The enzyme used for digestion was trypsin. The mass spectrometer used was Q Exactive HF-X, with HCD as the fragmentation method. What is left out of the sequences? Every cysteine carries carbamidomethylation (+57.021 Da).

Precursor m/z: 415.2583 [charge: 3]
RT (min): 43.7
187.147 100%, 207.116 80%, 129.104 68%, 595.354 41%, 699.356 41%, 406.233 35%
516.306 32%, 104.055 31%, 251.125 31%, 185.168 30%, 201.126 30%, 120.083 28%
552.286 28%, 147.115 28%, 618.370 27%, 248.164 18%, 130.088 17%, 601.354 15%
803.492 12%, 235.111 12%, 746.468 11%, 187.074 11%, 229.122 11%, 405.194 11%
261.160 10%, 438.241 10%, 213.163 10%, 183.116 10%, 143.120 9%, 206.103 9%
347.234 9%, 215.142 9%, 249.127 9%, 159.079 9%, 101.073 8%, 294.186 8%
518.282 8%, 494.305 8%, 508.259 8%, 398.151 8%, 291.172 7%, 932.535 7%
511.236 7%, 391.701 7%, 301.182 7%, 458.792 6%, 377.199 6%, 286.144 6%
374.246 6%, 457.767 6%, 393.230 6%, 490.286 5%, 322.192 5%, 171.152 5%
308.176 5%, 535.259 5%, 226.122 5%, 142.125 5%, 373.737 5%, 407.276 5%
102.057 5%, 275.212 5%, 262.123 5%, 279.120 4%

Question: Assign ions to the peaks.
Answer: y1 147.115, y2 275.212, y6 746.468, y6(2+) 373.737, y7 803.492, y8 932.535, y9(2+) 516.306, b2 213.163, y1-H2O 129.104, y1-NH3 130.088, y8-H2O(2+) 457.767, a2 185.168, imm(E) 102.057, imm(M) 104.055

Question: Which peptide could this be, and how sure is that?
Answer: {"VIVEGINMIKK": "99%"}

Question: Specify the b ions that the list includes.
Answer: b2.